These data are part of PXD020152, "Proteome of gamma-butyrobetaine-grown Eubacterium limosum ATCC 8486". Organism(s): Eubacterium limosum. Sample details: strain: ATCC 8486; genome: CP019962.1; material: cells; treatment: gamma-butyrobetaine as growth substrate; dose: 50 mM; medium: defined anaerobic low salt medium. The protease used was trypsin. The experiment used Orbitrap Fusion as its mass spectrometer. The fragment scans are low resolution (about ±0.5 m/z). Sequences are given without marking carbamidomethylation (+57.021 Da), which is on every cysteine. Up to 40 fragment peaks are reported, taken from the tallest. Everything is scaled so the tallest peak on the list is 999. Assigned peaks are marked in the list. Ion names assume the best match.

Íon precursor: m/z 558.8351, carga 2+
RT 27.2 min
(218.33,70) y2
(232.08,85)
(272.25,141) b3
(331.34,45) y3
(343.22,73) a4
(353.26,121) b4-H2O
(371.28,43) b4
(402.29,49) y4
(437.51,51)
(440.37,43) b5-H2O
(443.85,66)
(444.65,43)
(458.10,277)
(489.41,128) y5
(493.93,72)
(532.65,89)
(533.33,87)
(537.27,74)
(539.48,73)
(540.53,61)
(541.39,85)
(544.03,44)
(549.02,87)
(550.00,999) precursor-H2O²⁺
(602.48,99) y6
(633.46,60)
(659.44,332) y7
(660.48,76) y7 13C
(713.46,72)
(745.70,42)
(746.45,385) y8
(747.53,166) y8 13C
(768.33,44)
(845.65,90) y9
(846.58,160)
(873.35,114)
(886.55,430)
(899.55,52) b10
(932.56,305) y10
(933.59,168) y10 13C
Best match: LASVSGISAIAK [0.99]
PTMs: none
Elemental formula: C49H89N13O16
Calculated monoisotopic mass: 1115.6550 Da
Precursor error: +0.6 ppm
Explained intensity: 62%
Bond coverage: 9 of 11
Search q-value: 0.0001
Protein match: Valine--tRNA ligase (valS, A0ABT5UJI0)
Residues: 775-786
Taxon: Eubacterium limosum
Observed mass: 1115.656 Da